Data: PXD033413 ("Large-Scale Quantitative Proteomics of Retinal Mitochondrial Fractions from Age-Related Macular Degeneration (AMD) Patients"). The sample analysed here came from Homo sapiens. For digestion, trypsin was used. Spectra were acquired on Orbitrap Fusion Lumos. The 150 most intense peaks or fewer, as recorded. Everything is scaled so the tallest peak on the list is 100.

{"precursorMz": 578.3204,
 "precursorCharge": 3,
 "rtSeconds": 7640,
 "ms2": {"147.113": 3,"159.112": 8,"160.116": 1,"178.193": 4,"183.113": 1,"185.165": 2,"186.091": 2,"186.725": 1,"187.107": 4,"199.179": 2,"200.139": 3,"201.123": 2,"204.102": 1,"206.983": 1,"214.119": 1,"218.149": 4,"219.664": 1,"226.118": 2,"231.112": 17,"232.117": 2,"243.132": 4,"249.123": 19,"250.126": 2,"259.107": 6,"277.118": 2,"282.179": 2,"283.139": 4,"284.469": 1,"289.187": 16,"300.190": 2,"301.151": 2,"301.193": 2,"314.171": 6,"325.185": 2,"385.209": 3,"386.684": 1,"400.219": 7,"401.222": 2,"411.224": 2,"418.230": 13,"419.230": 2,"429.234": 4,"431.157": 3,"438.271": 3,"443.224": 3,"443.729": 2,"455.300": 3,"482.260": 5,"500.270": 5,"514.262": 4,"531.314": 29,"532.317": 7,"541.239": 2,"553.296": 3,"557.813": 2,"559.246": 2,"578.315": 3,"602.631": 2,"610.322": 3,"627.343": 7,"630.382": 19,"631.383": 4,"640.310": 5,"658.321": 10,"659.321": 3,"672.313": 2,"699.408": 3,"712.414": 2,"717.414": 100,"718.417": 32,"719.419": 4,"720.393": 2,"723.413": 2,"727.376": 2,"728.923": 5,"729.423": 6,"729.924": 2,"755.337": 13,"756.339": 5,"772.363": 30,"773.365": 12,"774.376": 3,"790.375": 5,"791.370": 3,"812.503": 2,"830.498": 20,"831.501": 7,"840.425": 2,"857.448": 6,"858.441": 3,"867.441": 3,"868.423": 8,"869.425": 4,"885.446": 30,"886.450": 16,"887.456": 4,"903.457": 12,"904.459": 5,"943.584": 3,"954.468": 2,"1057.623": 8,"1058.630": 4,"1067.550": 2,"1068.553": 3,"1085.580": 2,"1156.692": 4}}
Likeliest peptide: EFGDKVNLLSVLEAAK
Estimated probability: 0.99
Modified residues: none; Formula: C78H129N19O25; Monoisotopic mass: 1731.9407 Da; Bond coverage: 12 of 15; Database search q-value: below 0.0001; Organism: Homo sapiens; Precursor neutral mass: 1731.939 Da
Fragment ions: y1 (147.113), internal-SV-CO (159.112), internal-SV-CO 13C (160.116), internal-SV (187.107), y2-H2O (200.139), y2-NH3 (201.123), internal-VN (214.119), y2 (218.149), internal-LE (243.132), a2 (249.123), a2 13C (250.126), b2-H2O (259.107), b2 (277.118), internal-LSV-H2O (282.179), y3 (289.187), internal-LSV (300.190), internal-GDK (301.151), internal-LEA (314.171), internal-LEAA (385.209), b7-H2O^2 (386.684), y4-H2O (400.219), y4-H2O 13C (401.222), y4 (418.230), y4 13C (419.230), internal-SVLE (429.234), b4-H2O (431.157), b8-H2O^2 (443.224), b8-H2O^2 13C (443.729), internal-KVNL (455.300), y5 (531.314), y5 13C (532.317), b5-H2O (559.246), y6 (630.382), y6 13C (631.383), b6-H2O (658.321), b6-H2O 13C (659.321), y7-H2O (699.408), y7 (717.414), y7 13C (718.417), y7 13C2 (719.419), y14^2 (728.923), y14^2 13C (729.423), y14^2 13C2 (729.924), b7-H2O (772.363), b7-H2O 13C (773.365), b7-H2O 13C2 (774.376), b7 (790.375), y8 (830.498), y8 13C (831.501), b8-H2O (885.446), b8-H2O 13C (886.450), b8-H2O 13C2 (887.456), b8 (903.457), b8 13C (904.459), y9 (943.584), y10 (1057.623), y10 13C (1058.630), y11 (1156.692)